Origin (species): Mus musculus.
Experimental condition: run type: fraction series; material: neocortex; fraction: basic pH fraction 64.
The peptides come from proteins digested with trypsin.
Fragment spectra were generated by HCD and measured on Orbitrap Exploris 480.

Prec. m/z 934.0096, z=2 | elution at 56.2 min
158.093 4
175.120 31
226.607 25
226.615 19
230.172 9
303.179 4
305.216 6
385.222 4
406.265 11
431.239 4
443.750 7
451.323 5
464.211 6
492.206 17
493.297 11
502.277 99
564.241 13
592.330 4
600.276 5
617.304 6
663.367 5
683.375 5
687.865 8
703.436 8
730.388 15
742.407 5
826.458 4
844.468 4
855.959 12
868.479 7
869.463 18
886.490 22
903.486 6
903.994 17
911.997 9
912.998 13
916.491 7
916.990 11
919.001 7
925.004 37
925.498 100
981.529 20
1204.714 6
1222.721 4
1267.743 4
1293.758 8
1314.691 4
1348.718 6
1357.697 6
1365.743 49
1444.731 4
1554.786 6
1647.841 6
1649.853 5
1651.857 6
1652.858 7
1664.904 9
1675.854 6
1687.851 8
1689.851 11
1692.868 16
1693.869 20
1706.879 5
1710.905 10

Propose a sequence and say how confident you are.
{"(tmtpro)-TSPLYDRLDAQGAR": 0.99}

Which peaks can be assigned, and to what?
precursor-NH3 2+ = 925.498, y5 = 502.277, b9 = 1365.743, precursor-H2O 2+ = 925.004, y1 = 175.120, y8 = 886.490, b6 = 981.529, y8-NH3 = 869.463, y7 = 730.388, b1 = 406.265, b2 = 493.297, b4 = 703.436, y12 2+ = 687.865, y8 2+ = 443.750, y8-H2O = 868.479, y6 = 617.304, y12-NH3 = 1357.697, b9-NH3 = 1348.718, cleaved tag = 305.216, y6-NH3 = 600.276, b9 2+ = 683.375, internal DRL = 385.222, y13-NH3 = 1444.731, y4 = 431.239, y3 = 303.179, y1-NH3 = 158.093

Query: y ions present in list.
y1, y3, y4, y5, y6, y7, y8 and y12.

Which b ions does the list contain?
b1, b2, b4, b6 and b9.

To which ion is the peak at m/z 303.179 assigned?
m/z 303.179 represents y3, namely the last 3 residues (GAR), charge 1+.

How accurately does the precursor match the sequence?
m/z (calc) = 934.0033; error = +6.8 ppm.